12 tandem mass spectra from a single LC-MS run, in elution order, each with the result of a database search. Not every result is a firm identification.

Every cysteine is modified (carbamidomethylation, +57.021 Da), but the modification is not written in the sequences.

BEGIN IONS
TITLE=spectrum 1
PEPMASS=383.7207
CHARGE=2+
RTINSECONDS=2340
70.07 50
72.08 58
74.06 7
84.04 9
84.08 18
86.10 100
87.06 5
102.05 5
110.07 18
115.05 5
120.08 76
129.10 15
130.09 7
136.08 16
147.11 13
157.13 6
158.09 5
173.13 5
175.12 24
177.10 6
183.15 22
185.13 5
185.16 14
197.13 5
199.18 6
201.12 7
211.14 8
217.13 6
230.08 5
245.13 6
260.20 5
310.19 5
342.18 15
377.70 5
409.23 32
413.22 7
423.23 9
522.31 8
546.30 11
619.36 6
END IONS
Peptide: QVGGHLR
Match probability: 0.80
Other candidates: something else (0.20)
Explained peaks:
- 175.12: y1
- 342.18: b4
- 158.09: y1-NH3
- 72.08: immonium V
- 84.04: immonium Q-NH3
- 86.10: immonium L/I
- 110.07: immonium H

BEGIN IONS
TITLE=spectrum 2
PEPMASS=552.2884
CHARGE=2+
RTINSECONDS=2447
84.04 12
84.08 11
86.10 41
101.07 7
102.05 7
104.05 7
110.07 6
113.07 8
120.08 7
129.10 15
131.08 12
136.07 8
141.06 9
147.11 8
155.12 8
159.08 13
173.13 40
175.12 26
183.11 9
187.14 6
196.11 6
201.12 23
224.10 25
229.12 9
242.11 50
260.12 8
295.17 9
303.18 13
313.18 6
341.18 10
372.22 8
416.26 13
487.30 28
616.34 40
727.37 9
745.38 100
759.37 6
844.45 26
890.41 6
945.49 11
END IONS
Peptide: GTTVEEALQR
Match probability: 0.99
Modifications: none | Calculated monoisotopic mass: 1102.5619 Da | Matched intensity: 78% | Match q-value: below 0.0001 | From protein: Serine protease (A0A671UFL1) | Residues the ladder does not order: G1-T2
Explained peaks:
- 175.12: y1
- 303.18: y2
- 416.26: y3
- 487.30: y4
- 616.34: y5
- 745.38: y6
- 844.45: y7
- 945.49: y8
- 159.08: b2
- 260.12: b3
- 727.37: y6-H2O
- 141.06: b2-H2O
- 242.11: b3-H2O
- 341.18: b4-H2O
- 131.08: a2
- 173.13: internal-TV-CO
- 183.11: internal-TV-H2O
- 201.12: internal-TV
- 229.12: internal-VE
- 313.18: internal-ALQ
- 84.04: immonium E-H2O
- 86.10: immonium L/I
- 101.07: immonium Q
- 102.05: immonium E

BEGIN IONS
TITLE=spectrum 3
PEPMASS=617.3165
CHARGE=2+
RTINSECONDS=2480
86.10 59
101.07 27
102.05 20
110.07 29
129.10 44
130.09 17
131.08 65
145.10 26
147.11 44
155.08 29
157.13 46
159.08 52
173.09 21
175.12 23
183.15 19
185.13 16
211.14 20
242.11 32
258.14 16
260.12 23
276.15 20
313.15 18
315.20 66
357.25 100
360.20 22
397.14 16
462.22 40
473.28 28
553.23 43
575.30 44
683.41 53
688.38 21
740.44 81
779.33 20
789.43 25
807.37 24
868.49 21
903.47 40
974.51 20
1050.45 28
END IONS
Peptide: SATANTILGEEK
Match probability: 0.90
Modifications: none | Calculated monoisotopic mass: 1232.6248 Da | Matched intensity: 44% | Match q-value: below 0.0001 | From protein: GTPase IMAP family member 9-like (LOC115573202, A0A671X384) | Residues the ladder does not order: S1-A2, G9-E10
Explained peaks:
- 147.11: y1
- 276.15: y2
- 462.22: y4
- 575.30: y5
- 688.38: y6
- 789.43: y7
- 903.47: y8
- 974.51: y9
- 159.08: b2
- 260.12: b3
- 129.10: y1-H2O
- 130.09: y1-NH3
- 258.14: y2-H2O
- 242.11: b3-H2O
- 313.15: b4-H2O
- 131.08: a2
- 86.10: immonium L/I
- 102.05: immonium E
Further peaks fit a co-eluting peptide: VGHGSDPETTQGPLINAR, 3+, precursor 616.98. Ions: y1 175.12, y3 360.20, y4 473.28, b6 553.23, y6 683.41, y7 740.44, b8 779.33, y8 868.49

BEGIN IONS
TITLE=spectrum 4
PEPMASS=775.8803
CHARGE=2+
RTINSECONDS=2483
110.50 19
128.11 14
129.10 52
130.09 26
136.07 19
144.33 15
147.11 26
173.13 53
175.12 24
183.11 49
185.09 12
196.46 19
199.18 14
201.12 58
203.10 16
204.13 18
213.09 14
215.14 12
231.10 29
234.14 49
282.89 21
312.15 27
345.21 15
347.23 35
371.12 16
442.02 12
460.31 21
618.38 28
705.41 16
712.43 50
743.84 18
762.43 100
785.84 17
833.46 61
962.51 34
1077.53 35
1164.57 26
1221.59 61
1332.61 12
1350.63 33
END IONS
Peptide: VTEGSDEAGSGTLLSK
Match probability: 0.99
Modifications: none | Calculated monoisotopic mass: 1549.7471 Da | Matched intensity: 74% | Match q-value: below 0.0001 | Residues the ladder does not order: V1-T2, G11-T12
Explained peaks:
- 147.11: y1
- 234.14: y2
- 347.23: y3
- 460.31: y4
- 618.38: y6
- 705.41: y7
- 762.43: y8
- 833.46: y9
- 962.51: y10
- 1077.53: y11
- 1164.57: y12
- 1221.59: y13
- 1350.63: y14
- 201.12: b2
- 129.10: y1-H2O
- 130.09: y1-NH3
- 1332.61: y14-H2O
- 183.11: b2-H2O
- 312.15: b3-H2O
- 173.13: a2
- 203.10: internal-TE-CO
- 213.09: internal-TE-H2O
- 215.14: internal-TL
- 231.10: internal-TE

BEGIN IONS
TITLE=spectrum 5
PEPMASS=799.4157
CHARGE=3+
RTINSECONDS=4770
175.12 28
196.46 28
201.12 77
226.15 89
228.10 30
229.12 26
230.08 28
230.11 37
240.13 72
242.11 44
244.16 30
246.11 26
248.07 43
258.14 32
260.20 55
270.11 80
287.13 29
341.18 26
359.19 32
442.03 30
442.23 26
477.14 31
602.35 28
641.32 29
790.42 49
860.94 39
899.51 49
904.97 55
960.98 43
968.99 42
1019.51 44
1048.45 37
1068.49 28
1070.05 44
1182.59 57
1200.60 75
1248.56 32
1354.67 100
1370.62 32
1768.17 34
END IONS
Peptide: GSLTTQAGTPKPEDNPSLNIDLK
Match probability: 0.90
Modifications: none | Calculated monoisotopic mass: 2395.2231 Da | Matched intensity: 55% | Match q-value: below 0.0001 | From protein: AP-3 complex subunit mu-1 (AP3M1, A0A671YTX0) | Residues the ladder does not order: G1-L3, A7-T9, P10-K11, P12-N15, P16-L18, N19-D21, L22-K23
Explained peaks:
- 260.20: y2
- 602.35: y5
- 899.51: y8
- 1354.67: y12
- 790.42: y14++
- 904.97: y17++
- 968.99: y18++
- 1019.51: y19++
- 1070.05: y20++
- 258.14: b3
- 359.19: b4
- 240.13: b3-H2O
- 341.18: b4-H2O
- 442.23: b5-H2O
- 641.32: b7-H2O
- 201.12: internal-SL
- 226.15: internal-PK
- 229.12: internal-ID
- 230.08: internal-DN
- 230.11: internal-TQ

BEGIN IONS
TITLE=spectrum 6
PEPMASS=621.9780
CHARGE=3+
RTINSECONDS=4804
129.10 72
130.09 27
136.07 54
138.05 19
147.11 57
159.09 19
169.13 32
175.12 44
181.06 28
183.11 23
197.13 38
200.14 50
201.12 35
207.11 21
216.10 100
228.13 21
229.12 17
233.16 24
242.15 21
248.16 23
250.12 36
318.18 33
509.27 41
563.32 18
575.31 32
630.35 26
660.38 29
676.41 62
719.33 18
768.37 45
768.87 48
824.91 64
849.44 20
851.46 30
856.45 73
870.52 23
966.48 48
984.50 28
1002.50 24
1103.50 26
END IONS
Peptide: SQINFDRLDNDINATK
Match probability: 0.90
Modifications: none | Calculated monoisotopic mass: 1862.9123 Da | Matched intensity: 30% | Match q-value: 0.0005 | From protein: Formin binding protein 1-like (FNBP1L, A0A671VM77) | Residues the ladder does not order: S1-Q2, N4-A14
Explained peaks:
- 147.11: y1
- 248.16: y2
- 768.37: y13++
- 824.91: y14++
- 216.10: b2
- 129.10: y1-H2O
- 130.09: y1-NH3
- 768.87: y13++ isotope

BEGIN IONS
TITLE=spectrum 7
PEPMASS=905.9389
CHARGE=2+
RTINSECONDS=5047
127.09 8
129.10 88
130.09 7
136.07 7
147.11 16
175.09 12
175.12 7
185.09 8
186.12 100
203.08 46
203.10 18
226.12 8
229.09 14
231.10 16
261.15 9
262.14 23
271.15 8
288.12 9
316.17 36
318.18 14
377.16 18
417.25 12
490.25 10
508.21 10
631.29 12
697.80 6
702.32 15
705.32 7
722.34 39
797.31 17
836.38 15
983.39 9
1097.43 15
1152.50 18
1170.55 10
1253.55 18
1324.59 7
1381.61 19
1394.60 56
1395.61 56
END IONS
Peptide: AMLLGATGCVNPSNYNK at M+1
Match probability: 0.90
Modifications: only the fixed ones | Calculated monoisotopic mass: 1808.8549 Da | Matched intensity: 42% | Residues the ladder does not order: A1-M2, G8-V10, P12-Y15
Explained peaks:
- 147.11: y1
- 261.15: y2
- 722.34: y6
- 836.38: y7
- 1152.50: y10
- 1253.55: y11
- 1324.59: y12
- 1381.61: y13
- 203.08: b2
- 316.17: b3
- 129.10: y1-H2O
- 130.09: y1-NH3
- 705.32: y6-NH3
- 175.09: a2
- 136.07: immonium Y
Further peaks fit a co-eluting peptide: TEGKPSINWGTMMDDK, 2+, precursor 905.41. Ions: b2 231.10, y2 262.14, b3 288.12, y3 377.16, y4 508.21, y7 797.31, y8 983.39, y9 1097.43, y12 1394.60

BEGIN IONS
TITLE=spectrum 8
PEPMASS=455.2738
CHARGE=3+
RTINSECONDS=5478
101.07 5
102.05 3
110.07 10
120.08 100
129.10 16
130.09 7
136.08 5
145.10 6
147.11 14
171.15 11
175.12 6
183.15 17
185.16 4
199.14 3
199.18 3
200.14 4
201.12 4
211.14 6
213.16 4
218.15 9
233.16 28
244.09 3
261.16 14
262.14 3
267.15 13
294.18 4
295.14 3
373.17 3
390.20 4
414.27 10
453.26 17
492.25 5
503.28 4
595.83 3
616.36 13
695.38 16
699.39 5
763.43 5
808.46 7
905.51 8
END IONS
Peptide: FLVVPLGSHPVAK
Match probability: 0.99
Modifications: none | Calculated monoisotopic mass: 1362.8024 Da | Matched intensity: 77% | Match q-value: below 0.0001 | From protein: Phosphofurin acidic cluster sorting protein 1 (PACS1, A0A671UT71) | Residues the ladder does not order: F1-L2, G7-H9, P10-V11
Explained peaks:
- 147.11: y1
- 218.15: y2
- 414.27: y4
- 695.38: y7
- 808.46: y8
- 905.51: y9
- 453.26: y9++
- 261.16: b2
- 129.10: y1-H2O
- 130.09: y1-NH3
- 200.14: y2-H2O
- 201.12: y2-NH3
- 233.16: a2
- 171.15: internal-VV-CO
- 183.15: internal-PL-CO
- 185.16: internal-LV-CO
- 199.14: internal-VV
- 211.14: internal-PL
- 213.16: internal-LV
- 492.25: internal-PLGSH
- 110.07: immonium H
- 120.08: immonium F

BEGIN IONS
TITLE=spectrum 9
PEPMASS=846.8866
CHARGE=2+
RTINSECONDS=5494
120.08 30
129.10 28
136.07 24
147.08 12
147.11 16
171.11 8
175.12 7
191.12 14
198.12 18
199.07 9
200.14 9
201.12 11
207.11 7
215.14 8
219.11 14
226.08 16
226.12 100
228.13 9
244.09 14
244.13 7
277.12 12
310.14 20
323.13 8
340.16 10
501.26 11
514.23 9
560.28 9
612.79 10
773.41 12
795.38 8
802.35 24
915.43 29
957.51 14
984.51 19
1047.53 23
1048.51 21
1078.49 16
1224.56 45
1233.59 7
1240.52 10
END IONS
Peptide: ENPQPQYFEHIYQ
Match probability: 0.90
Modifications: none | Calculated monoisotopic mass: 1691.7580 Da | Matched intensity: 33% | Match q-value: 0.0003 | From protein: Protein NATD1 (NATD1, A0A671VQV8) | Residues the ladder does not order: E1-N2, P3-Q4, P5-E9, H10-I11
Explained peaks:
- 147.08: y1
- 310.14: y2
- 560.28: y4
- 1224.56: y9
- 612.79: y9++
- 244.09: b2
- 226.08: b2-H2O
- 323.13: b3-H2O
- 340.16: internal-NPQ
- 802.35: internal-PQYFEH
- 120.08: immonium F
- 136.07: immonium Y

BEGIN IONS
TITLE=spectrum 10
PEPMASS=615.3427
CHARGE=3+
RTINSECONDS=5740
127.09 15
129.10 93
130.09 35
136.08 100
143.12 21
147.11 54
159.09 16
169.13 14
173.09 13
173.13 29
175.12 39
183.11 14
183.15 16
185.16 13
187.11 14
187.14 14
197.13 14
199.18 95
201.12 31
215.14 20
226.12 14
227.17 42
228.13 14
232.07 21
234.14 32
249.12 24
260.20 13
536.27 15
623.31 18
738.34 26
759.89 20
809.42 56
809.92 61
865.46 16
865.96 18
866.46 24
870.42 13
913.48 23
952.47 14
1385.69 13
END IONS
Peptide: IIVDELRQEVISTNSK
Match probability: 0.90
Modifications: none | Calculated monoisotopic mass: 1843.0051 Da | Matched intensity: 48% | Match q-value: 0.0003 | From protein: Small ribosomal subunit protein RACK1 (RACK1, A0A671VDH3) | Residues the ladder does not order: D4-I11, S12-N14
Explained peaks:
- 147.11: y1
- 234.14: y2
- 536.27: y5
- 759.89: y13++
- 809.42: y14++
- 865.96: y15++
- 227.17: b2
- 129.10: y1-H2O
- 130.09: y1-NH3
- 199.18: a2
- 809.92: y14++ isotope
- 866.46: y15++ isotope

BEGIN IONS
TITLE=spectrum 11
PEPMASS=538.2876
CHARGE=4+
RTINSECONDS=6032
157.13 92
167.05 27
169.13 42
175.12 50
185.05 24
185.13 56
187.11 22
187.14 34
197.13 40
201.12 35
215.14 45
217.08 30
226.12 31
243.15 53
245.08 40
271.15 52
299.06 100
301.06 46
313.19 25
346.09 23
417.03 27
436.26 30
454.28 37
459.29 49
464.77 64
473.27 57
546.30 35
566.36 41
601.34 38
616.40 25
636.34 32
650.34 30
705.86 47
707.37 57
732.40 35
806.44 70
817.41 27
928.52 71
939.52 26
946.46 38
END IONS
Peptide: RPVTFTDEIYPVCLPSKK
Match probability: 0.90
Modifications: only the fixed ones | Calculated monoisotopic mass: 2149.1242 Da | Matched intensity: 26% | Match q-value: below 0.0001 | From protein: Prothrombin (f2, A0A671UFW5) | Residues the ladder does not order: R1-T4, T6-D7, P11-V12, C13-L14, P15-K18
Explained peaks:
- 459.29: y4
- 732.40: y6
- 928.52: y8
- 464.77: y8++
- 546.30: y9++
- 454.28: b4
- 601.34: b5
- 817.41: b7
- 946.46: b8
- 436.26: b4-H2O
- 313.19: internal-PSK

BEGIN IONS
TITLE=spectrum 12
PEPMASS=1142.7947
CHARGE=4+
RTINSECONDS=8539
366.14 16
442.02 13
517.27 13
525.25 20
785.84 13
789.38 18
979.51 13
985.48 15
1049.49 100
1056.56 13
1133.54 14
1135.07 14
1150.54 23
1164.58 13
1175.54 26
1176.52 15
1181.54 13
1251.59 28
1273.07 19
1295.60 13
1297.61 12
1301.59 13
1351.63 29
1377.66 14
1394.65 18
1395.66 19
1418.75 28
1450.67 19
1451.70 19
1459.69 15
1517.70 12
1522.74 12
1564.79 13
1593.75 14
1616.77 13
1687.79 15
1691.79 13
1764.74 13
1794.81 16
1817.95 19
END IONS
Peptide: FLQQYYSIYDSGDRQPLLDAYHDGASLSLTTPYSTQNPSR
Match probability: 0.60
Other candidates: something else (0.40)
Explained peaks:
- 789.38: y7
- 1049.49: y9
- 525.25: y9++
- 1150.54: y10
- 1251.59: y11
- 1451.70: y13
- 1564.79: y14
- 1133.54: y21++
- 517.27: b4
- 1450.67: b25-NH3++
- 1593.75: b28-H2O++

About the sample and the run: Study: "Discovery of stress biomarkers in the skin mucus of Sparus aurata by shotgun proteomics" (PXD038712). The analysed material came from Sparus aurata. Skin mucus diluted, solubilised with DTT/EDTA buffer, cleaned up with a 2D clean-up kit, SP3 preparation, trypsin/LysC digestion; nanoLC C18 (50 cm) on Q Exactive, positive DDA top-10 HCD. Conditions of this sample: material: skin mucus; treatment: hypoxia. The proteins had been digested by trypsin. Run on Q Exactive.